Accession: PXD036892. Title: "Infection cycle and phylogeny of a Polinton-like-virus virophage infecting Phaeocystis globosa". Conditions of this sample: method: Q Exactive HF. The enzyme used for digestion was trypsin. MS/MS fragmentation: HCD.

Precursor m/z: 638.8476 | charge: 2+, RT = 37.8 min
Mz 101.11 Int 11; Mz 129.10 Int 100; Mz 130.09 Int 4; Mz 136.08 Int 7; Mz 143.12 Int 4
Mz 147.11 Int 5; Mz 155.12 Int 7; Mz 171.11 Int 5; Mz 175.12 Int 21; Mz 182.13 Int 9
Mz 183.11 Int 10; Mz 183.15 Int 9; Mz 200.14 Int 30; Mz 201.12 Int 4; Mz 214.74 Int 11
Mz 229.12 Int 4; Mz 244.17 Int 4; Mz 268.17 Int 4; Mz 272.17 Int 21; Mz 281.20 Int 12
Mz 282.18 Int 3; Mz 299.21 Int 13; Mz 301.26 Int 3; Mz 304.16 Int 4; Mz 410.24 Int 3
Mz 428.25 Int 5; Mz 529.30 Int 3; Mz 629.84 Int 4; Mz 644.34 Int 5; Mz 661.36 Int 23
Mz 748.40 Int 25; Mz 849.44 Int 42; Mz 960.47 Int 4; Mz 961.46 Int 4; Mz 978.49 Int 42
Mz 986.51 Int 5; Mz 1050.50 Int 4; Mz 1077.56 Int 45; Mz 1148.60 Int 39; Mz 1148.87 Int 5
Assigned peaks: 175.12 = y1, 304.16 = y2, 661.36 = y5, 748.40 = y6, 849.44 = y7, 978.49 = y8, 1077.56 = y9, 1148.60 = y10, 200.14 = b2, 299.21 = b3, 428.25 = b4, 529.30 = b5, 644.34 = y5-NH3, 960.47 = y8-H2O, 961.46 = y8-NH3, 182.13 = b2-H2O, 183.11 = b2-NH3, 281.20 = b3-H2O, 282.18 = b3-NH3, 410.24 = b4-H2O, 101.11 = a1, 629.84 = prec-H2O(2+), 143.12 = internal AV-CO, 171.11 = internal AV, 201.12 = internal VE-CO, 229.12 = internal VE
Likeliest peptide: KAVETSPFIER
How sure: 0.99
Modified residues: none; Calculated monoisotopic mass: 1275.6823 Da; Precursor error: -1.3 ppm; Intensity explained: 66%; Backbone bonds with an ion: 8 of 10; Residues whose order the peaks leave open: P7-I9